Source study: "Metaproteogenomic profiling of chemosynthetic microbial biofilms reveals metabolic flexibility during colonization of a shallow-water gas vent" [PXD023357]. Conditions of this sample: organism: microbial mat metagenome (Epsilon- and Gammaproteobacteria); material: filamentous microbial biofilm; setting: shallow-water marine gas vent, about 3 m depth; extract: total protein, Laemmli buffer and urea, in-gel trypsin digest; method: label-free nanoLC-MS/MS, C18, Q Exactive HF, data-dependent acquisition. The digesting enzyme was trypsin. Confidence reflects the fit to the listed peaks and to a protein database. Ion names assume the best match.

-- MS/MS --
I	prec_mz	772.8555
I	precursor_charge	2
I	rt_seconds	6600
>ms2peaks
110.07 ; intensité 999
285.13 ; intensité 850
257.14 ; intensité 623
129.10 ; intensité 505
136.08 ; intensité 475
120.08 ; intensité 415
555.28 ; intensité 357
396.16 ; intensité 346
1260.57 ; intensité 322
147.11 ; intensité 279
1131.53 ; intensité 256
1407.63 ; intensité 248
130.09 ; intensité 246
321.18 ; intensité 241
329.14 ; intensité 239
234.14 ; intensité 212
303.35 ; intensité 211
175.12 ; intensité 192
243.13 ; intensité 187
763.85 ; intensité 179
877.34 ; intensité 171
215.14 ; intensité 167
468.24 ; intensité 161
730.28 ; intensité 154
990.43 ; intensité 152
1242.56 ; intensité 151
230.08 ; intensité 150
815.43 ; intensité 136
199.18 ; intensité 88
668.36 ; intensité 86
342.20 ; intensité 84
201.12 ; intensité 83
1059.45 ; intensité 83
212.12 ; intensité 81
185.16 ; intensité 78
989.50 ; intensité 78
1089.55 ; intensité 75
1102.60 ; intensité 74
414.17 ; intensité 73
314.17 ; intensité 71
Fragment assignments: 110.07 (immonium H); 120.08 (immonium F); 129.10 (y1-H2O); 130.09 (y1-NH3); 147.11 (y1); 201.12 (int. LS); 230.08 (int. GGD); 234.14 (y2); 257.14 (a2); 285.13 (b2); 321.18 (y3); 396.16 (b3-H2O); 414.17 (b3); 468.24 (y4); 555.28 (y5); 668.36 (y6); 730.28 (b7); 763.85 (parent-H2O^2); 815.43 (y7); 877.34 (b8); 990.43 (b9); 1059.45 (b10-H2O); 1131.53 (y11); 1242.56 (y12-H2O); 1260.57 (y12); 1407.63 (y13)
Match: HFESGGDFLSFSSK (99%)
Calculated mass: 1543.6943 Da; Cleavages seen: 10 of 13; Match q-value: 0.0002; Order taken from the database: S4-D7